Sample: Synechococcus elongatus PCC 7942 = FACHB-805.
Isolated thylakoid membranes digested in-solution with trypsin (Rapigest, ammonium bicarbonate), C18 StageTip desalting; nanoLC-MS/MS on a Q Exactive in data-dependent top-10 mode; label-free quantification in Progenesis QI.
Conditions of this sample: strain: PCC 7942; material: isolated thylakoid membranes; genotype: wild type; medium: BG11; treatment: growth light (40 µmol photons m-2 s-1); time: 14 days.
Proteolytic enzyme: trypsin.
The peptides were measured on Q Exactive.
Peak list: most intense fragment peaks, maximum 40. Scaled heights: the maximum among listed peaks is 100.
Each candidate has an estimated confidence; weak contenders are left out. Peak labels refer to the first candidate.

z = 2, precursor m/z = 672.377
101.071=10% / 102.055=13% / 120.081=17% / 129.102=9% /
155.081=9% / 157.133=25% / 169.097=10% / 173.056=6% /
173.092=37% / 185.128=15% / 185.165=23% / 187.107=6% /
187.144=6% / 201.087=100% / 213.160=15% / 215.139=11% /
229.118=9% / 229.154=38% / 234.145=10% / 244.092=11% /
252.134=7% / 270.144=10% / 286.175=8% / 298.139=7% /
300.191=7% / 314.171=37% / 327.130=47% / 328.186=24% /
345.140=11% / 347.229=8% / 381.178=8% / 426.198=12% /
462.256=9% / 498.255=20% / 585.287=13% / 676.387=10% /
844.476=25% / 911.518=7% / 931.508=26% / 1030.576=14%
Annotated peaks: 234.145 [y2 +SK]; 347.229 [y3 +I]; 462.256 [y4 +D]; 676.387 [y6 +TL]; 844.476 [y8 +PA]; 931.508 [y9 +S]; 1030.576 [y10 +V]; 201.087 [b2 +AE]; 314.171 [b3 +I]; 129.102 [y1-H2O]; 173.092 [a2]; 286.175 [a3]; 169.097 [internal-PA]; 185.165 [internal-IV-CO]; 187.107 [internal-VS]; 187.144 [internal-TL-CO]; 213.160 [internal-IV]; 215.139 [internal-TL]; 229.118 [internal-LD]; 252.134 [internal-PAT-H2O]; 270.144 [internal-PAT]; 300.191 [internal-IVS]; 498.255 [internal-PATLD]; 102.055 [immonium E]
Candidate: AEIVSPATLDISK
Estimated confidence: 99%
Elemental formula: C59H102N14O21; Calculated mass: 1342.7344 Da; Intensity explained: 62%; Observed mass: 1342.739 Da